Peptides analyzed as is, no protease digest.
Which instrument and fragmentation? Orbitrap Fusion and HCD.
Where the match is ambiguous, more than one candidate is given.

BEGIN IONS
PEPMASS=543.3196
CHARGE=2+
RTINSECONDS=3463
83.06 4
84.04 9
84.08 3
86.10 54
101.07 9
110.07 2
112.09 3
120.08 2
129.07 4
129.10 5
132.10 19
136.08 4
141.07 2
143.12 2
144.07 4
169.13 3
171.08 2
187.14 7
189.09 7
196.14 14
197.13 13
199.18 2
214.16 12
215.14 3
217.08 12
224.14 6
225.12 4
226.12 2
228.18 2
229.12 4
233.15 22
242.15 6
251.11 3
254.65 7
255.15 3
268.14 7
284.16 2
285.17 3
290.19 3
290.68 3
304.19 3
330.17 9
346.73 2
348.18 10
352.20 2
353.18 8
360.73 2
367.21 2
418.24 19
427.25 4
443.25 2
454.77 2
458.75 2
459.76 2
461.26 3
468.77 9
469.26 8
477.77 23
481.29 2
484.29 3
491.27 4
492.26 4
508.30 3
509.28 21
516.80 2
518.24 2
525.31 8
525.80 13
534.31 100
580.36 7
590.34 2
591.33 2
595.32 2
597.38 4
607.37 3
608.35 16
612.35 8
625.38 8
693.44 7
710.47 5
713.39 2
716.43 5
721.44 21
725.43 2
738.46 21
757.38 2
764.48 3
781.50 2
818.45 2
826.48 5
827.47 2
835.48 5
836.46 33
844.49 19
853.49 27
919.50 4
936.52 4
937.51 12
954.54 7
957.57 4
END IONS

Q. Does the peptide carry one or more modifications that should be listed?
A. Modifications to report: none.

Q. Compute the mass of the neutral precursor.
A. Mass (neutral) 1084.625 Da, computed as (m/z − 1.00728) × 2.

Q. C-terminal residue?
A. Residue: leucine or isoleucine (L/I).

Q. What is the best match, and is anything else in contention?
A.
1. QLQRVIDTI - confident, 99%

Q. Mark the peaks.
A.
mz,ion
534.31,precursor-H2O++
86.10,imm(L/I)
836.46,b_7-NH3
853.49,b_7
477.77,b_8++
233.15,y_2
509.28,b_4-NH3
738.46,b_6
721.44,b_6-NH3
418.24,b_7-H2O++
132.10,y_1
844.49,y_7
608.35,b_5-NH3
937.51,b_8-NH3
217.08,internal DT
214.16,a_2
348.18,y_3
101.07,a_1
84.04,imm(Q-NH3)
330.17,y_3-H2O
468.77,b_8-H2O++
625.38,b_5
469.26,b_8-NH3++
353.18,b_3-NH3
189.09,internal DT-CO
954.54,b_8
254.65,b_4-H2O++
242.15,b_2
224.14,b_2-H2O
710.47,a_6
716.43,y_6
835.48,b_7-H2O
826.48,y_7-H2O
597.38,a_5
225.12,b_2-NH3
957.57,y_8
229.12,internal ID
427.25,b_7++
936.52,b_8-H2O
112.09,imm(R-NH3)
484.29,internal RVID
255.15,b_4-NH3++
215.14,y_2-H2O
304.19,b_5-H2O++
285.17,internal QR
461.26,y_4
607.37,b_5-H2O
508.30,b_4-H2O
360.73,b_6-H2O++
827.47,y_7-NH3
443.25,y_4-H2O
352.20,b_3-H2O

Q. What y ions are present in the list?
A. y1, y2, y3, y4, y6, y7 and y8.

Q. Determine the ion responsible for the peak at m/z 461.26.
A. m/z 461.26: y_4, the last 4 residues (IDTI), charge 1+.